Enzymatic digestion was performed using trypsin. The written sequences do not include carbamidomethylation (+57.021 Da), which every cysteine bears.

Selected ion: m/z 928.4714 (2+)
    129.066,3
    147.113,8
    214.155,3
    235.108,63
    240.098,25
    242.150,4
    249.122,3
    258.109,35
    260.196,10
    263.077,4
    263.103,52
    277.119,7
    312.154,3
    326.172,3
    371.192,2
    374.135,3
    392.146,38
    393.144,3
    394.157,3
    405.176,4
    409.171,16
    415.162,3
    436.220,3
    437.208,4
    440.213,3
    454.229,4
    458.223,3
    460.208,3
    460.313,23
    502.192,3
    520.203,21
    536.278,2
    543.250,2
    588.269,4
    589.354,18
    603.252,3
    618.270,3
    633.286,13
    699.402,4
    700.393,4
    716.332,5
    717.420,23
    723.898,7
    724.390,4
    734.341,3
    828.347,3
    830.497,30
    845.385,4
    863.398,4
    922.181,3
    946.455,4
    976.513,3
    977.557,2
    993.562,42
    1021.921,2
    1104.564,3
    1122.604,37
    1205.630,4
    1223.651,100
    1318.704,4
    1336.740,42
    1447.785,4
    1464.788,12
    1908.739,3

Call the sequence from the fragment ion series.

Precursor at m/z 928.4714 and 2+, hence neutral mass 1854.928 Da.

y series read C-terminus first; origin at water plus a proton (19.018):
y1 147.113: +128.095 = K
y2 260.196: +113.083 = L/I
y4 460.313: +200.117 = a gap that may be L/I + S, or T + V (this step gives no order)
y5 589.354: +129.041 = E
y6 717.420: +128.066 = Q
y7 830.497: +113.077 = L/I
y8 993.562: +163.065 = Y
y9 1122.604: +129.042 = E
y10 1223.651: +101.047 = T
y11 1336.740: +113.089 = L/I
y12 1464.788: +128.048 = Q
Beyond the last y ion, up to the whole peptide (MH+): 391.15 = an unresolved gap

b-ion ladder, read starting at the N-terminus, from a single proton (1.007):
b2 263.103: +262.096 = a gap that may be D + F, or M + M (this step gives no order)
b3 392.146: +129.043 = E
b4 520.203: +128.057 = Q
b5 633.286: +113.083 = L/I
b6 734.341: +101.055 = T

That gives <gap 262.096>EQLTEYLQE<gap 200.117>LK; these steps do not settle the rest. Leu and Ile weigh the same, so both are written L.

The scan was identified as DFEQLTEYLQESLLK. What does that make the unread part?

262.096 = DF (calculated 262.095)
200.117 = SL (calculated 200.116)
Peptide mass: 1854.925 Da (calculated).

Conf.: 99%
Peak annotations:
- y1, 147.113
- int(QL-CO), 214.155
- a2, 235.108
- int(EQ-H2O), 240.098
- int(QL), 242.150
- int(FE-CO), 249.122
- int(EQ), 258.109
- y2, 260.196
- b2, 263.103
- int(FE), 277.119
- int(EQL), 371.192
- b3-H2O, 374.135
- b3, 392.146
- int(FEQ), 405.176
- int(LQES), 458.223
- y4, 460.313
- b4-H2O, 502.192
- b4, 520.203
- y5, 589.354
- b5, 633.286
- y6-H2O, 699.402
- y6-NH3, 700.393
- b6-H2O, 716.332
- y6, 717.420
- y12-H2O++, 723.898
- y12-NH3++, 724.390
- b6, 734.341
- y7, 830.497
- y8, 993.562
- y9, 1122.604
- y10-H2O, 1205.630
- y10, 1223.651
- y11, 1336.740
- y12, 1464.788